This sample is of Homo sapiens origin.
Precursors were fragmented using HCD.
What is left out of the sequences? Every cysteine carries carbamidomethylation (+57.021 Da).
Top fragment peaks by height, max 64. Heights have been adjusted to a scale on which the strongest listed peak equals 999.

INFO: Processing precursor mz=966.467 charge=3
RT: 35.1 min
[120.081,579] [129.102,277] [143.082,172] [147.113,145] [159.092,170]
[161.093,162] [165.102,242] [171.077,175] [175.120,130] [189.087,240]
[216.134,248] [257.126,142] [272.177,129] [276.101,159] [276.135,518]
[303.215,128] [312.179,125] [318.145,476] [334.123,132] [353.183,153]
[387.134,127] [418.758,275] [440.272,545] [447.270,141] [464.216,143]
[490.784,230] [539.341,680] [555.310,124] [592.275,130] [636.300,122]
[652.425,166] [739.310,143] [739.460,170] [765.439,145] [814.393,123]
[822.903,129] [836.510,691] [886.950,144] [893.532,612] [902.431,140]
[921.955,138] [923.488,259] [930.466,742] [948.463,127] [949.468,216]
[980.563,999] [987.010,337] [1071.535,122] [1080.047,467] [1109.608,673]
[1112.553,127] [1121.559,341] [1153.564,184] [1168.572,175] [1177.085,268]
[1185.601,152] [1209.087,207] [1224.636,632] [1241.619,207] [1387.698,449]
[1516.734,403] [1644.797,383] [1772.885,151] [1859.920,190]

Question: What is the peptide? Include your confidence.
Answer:
1. STFQQM[Oxidation]WISKQEYDESGPSIVHRK - 99%

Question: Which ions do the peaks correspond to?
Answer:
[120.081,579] [Imm-F] [129.102,277] [y1-H2O] [143.082,172] [unassigned] [147.113,145] [y1] [159.092,170] [Imm-W]
[161.093,162] [a2] [165.102,242] [unassigned] [171.077,175] [b2-H2O] [175.120,130] [unassigned] [189.087,240] [b2]
[216.134,248] [SK internal] [257.126,142] [QQ internal] [272.177,129] [unassigned] [276.101,159] [QM[Oxidation] internal] [276.135,518] [FQ internal]
[303.215,128] [y2] [312.179,125] [unassigned] [318.145,476] [b3-H2O] [334.123,132] [M[Oxidation]W internal] [353.183,153] [unassigned]
[387.134,127] [unassigned] [418.758,275] [y7²⁺] [440.272,545] [y3] [447.270,141] [y8²⁺] [464.216,143] [b4]
[490.784,230] [y9²⁺] [539.341,680] [y4] [555.310,124] [y10²⁺] [592.275,130] [b5] [636.300,122] [unassigned]
[652.425,166] [y5] [739.310,143] [b6] [739.460,170] [y6] [765.439,145] [unassigned] [814.393,123] [y14-NH3²⁺]
[822.903,129] [y14²⁺] [836.510,691] [y7] [886.950,144] [y15²⁺] [893.532,612] [y8] [902.431,140] [unassigned]
[921.955,138] [y16-NH3²⁺] [923.488,259] [unassigned] [930.466,742] [y16²⁺] [948.463,127] [unassigned] [949.468,216] [unassigned]
[980.563,999] [y9] [987.010,337] [y17²⁺] [1071.535,122] [y18-NH3²⁺] [1080.047,467] [y18²⁺] [1109.608,673] [y10]
[1112.553,127] [unassigned] [1121.559,341] [y19-CH4SO²⁺] [1153.564,184] [y19²⁺] [1168.572,175] [unassigned] [1177.085,268] [unassigned]
[1185.601,152] [unassigned] [1209.087,207] [y20-NH3²⁺] [1224.636,632] [y11] [1241.619,207] [unassigned] [1387.698,449] [y12]
[1516.734,403] [y13] [1644.797,383] [y14] [1772.885,151] [y15] [1859.920,190] [y16]

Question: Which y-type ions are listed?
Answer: y1, y2, y3, y4, y5, y6, y7, y8, y9, y10, y11, y12, y13, y14, y15, y16, y17, y18 and y19.

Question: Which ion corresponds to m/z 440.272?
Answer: The ion observed at m/z 440.272 is y3. It represents the last 3 residues (HRK), charge 1+.

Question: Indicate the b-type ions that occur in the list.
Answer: b2, b4, b5 and b6.